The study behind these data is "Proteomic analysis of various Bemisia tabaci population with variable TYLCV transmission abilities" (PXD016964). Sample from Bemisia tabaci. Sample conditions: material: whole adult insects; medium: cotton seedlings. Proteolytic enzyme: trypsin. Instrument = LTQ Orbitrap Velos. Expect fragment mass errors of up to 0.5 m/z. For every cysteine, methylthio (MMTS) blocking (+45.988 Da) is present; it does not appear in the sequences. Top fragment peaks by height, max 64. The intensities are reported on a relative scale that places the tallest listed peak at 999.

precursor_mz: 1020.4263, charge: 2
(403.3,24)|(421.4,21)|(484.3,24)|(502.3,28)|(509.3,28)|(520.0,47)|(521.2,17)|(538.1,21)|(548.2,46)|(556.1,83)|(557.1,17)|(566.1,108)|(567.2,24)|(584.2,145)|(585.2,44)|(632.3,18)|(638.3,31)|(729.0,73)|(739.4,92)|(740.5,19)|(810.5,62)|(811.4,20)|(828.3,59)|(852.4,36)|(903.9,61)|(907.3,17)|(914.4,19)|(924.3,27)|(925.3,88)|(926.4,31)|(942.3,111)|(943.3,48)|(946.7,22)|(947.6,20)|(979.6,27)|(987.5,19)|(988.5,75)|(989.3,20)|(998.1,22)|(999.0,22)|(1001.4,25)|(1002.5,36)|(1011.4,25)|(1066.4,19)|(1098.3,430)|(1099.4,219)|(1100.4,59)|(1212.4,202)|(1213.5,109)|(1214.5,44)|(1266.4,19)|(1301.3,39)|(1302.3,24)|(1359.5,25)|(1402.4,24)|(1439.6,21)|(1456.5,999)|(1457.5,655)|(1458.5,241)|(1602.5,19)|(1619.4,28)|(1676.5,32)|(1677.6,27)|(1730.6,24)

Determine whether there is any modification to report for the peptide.
Yes, it bears oxidation on M2.

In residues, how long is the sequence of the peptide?
17 amino acid residues.

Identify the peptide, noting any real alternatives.
  SM(+15.99)EGYPFNPCLTEAQYK, 0.99

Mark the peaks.
509.3 = y4 | 638.3 = y5 | 739.4 = y6 | 852.4 = y7 | 1001.4 = y8 | 1098.3 = y9 | 1212.4 = y10 | 1359.5 = y11 | 1456.5 = y12 | 729.0 = y12(2+) | 1619.4 = y13 | 1676.5 = y14 | 584.2 = b5 | 828.3 = b7 | 942.3 = b8 | 1301.3 = b11 | 1402.4 = b12 | 1730.6 = b15 | 1439.6 = y12-NH3 | 566.1 = b5-H2O | 924.3 = b8-H2O | 925.3 = b8-NH3 | 556.1 = a5 | 567.2 = b5-H2O M+1 | 585.2 = b5 M+1 | 740.5 = y6 M+1 | 926.4 = b8-NH3 M+1 | 943.3 = b8 M+1 | 1099.4 = y9 M+1 | 1213.5 = y10 M+1 | 1302.3 = b11 M+1 | 1457.5 = y12 M+1 | 1677.6 = y14 M+1

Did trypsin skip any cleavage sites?
The peptide contains none.

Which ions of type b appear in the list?
b5, b7, b8, b11, b12 and b15.

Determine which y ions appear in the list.
y4, y5, y6, y7, y8, y9, y10, y11, y12, y13 and y14.

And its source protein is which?
arginine kinase (BEMITA_LOCUS9986, A0A9P0CE32), residues 330 to 346; it is shared, with other genes numbering 1.